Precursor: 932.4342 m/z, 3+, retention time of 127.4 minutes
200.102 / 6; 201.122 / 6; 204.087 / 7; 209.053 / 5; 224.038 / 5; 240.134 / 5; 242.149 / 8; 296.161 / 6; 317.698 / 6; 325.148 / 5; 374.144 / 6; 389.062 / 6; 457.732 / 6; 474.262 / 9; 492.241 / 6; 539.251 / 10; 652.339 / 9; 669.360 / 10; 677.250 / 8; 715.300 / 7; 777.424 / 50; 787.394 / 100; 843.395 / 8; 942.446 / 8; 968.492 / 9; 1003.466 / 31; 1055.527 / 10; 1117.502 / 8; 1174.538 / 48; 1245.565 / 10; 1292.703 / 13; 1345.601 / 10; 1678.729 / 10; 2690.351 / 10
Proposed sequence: QALQDLLTEYM(ox)NNAGNSEPSEGLER
Conf.: strong, 90%
Competing matches: none
Mods: oxidation on M11; Formula: C115H183N33O46S; Calculated mass: 2794.2716 Da; Error: +3.3 ppm; Share of listed intensity explained: 56%; Backbone bonds with an ion: 8 of 24; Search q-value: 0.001; Protein: CTNNA (MEDL_25726, A0A8S3RZT4); Position in protein: 253-277; Taxon: Mytilus edulis; Precursor neutral mass: 2794.281 Da
Matched peaks:
200.102: b2
242.149: internal-LQ
296.161: b3-17
474.262: y4
539.251: b5-17
652.339: b6-17
669.360: b6
787.394: y7
1003.466: y9
1117.502: y10
1174.538: y11
1245.565: y12

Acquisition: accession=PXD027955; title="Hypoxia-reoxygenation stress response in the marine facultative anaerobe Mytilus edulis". The sample was sourced from Mytilus edulis. Conditions of this sample: material: digestive gland mitochondria; extract: phosphoprotein enrichment; treatment: normoxic control. The proteins were cleaved with trypsin. Mass spectrometer: Q Exactive.